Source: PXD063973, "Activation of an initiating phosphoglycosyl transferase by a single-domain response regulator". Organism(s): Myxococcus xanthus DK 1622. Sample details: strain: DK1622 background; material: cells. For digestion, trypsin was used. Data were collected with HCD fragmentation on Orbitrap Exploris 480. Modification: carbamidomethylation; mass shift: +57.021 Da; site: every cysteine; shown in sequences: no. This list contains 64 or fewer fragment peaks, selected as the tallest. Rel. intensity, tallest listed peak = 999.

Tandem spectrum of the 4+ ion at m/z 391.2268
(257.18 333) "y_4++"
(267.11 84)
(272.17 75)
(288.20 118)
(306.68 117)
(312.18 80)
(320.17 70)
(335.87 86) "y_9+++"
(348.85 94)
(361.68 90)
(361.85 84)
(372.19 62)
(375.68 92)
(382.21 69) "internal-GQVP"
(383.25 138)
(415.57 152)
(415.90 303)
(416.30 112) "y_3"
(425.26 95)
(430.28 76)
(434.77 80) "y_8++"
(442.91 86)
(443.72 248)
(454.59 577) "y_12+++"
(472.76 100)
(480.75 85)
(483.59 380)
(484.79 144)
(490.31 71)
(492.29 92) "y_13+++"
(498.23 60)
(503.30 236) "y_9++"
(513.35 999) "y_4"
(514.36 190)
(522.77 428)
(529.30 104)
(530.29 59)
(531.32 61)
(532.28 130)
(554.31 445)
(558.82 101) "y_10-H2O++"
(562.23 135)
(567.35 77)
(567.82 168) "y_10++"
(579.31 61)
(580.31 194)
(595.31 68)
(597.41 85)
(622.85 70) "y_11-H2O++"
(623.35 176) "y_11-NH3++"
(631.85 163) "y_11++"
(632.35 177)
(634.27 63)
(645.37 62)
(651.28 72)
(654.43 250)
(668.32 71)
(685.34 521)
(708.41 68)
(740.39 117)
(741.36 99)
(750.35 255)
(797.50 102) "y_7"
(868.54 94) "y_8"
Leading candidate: SLVQEHAGQVPLKR
Assignment confidence: secure
Modifications: none
Formula: C68H116N22O20
Calculated mass: 1560.8736 Da
Error: +2.9 ppm
Share of listed intensity explained: 34%
Bond coverage: 9 of 13
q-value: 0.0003
From protein: Endonuclease III (nth, Q1DCD5)
Location: 103-116
Protein's organism: Myxococcus xanthus